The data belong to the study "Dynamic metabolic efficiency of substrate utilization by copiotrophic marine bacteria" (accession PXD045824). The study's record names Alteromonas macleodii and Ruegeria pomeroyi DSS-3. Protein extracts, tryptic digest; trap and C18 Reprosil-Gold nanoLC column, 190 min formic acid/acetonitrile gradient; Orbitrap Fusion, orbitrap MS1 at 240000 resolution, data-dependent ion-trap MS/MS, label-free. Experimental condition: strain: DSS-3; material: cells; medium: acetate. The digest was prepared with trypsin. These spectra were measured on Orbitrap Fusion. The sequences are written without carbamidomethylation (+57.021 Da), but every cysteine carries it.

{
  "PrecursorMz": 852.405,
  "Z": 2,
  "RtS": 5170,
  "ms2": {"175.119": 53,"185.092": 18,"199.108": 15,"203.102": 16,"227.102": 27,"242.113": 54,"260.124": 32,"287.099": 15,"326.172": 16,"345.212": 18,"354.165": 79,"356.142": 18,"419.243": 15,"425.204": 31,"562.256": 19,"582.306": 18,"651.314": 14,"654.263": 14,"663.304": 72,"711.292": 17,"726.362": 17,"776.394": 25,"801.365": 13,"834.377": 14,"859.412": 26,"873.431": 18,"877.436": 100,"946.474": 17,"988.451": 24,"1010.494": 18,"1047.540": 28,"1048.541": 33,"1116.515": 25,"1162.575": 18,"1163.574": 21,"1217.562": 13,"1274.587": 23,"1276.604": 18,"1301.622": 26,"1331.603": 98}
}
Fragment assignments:
175.119,y1 +R
419.243,y3 +ML
582.306,y4 +Y
859.412,y6 +NY
988.451,y7 +E
1116.515,y8 +Q
1217.562,y9 +T
1274.587,y10 +G
1331.603,y11 +G
203.102,b2 +TT
260.124,b3 +G
185.092,b2-H2O
242.113,b3-H2O
Top hit: TTGIGGTQENYYMLR
Confidence: very high, 99%
Elemental formula: C73H114N20O25S | Calculated mass: 1702.7985 Da | Matched intensity: 37% | Protein match: L-malyl-CoA/beta-methylmalyl-CoA lyase (mclA, Q5LMF5) | Protein's organism: Ruegeria pomeroyi | Observed mass: 1702.795 Da | Order not shown by the fragments: N10-Y11, M13-L14